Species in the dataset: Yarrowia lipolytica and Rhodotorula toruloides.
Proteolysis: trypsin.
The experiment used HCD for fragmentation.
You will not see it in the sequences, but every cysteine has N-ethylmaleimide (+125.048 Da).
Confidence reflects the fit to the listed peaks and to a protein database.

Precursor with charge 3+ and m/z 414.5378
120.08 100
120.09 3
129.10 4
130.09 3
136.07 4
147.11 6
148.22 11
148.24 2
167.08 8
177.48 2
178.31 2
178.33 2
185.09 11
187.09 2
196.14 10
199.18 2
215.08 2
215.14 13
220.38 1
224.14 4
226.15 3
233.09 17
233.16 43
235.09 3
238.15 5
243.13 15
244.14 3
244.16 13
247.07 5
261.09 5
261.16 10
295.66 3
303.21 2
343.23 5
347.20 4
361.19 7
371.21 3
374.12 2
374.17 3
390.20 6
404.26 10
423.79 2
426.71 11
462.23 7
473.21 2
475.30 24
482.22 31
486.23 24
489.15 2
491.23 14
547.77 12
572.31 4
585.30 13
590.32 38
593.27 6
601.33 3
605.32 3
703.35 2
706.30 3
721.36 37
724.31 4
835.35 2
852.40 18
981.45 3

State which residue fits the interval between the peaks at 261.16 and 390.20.
The residue mass of glutamate (E) is 129.04, which matches the gap of 129.04.

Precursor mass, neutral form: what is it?
In daltons, 1240.592, from (m/z − 1.00728) × 3.

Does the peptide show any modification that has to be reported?
No, there is none to report.

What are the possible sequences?
FLEMMDATRK
Reliability: confident

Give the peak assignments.
120.08 -> imm. F, 129.10 -> y1-H2O, 130.09 -> y1-NH3, 147.11 -> y1, 215.14 -> int LE-CO, 233.09 -> int EM-CO, 233.16 -> a2, 238.15 -> y4²⁺, 243.13 -> int LE, 247.07 -> int MD, 261.09 -> int EM, 261.16 -> b2, 295.66 -> y5²⁺, 303.21 -> y2, 361.19 -> y6²⁺, 374.17 -> int LEM, 390.20 -> b3, 404.26 -> y3, 426.71 -> y7²⁺, 475.30 -> y4, 482.22 -> y8-H2O²⁺, 491.23 -> y8²⁺, 547.77 -> y9²⁺, 572.31 -> y5-H2O, 590.32 -> y5, 703.35 -> y6-H2O, 721.36 -> y6, 852.40 -> y7, 981.45 -> y8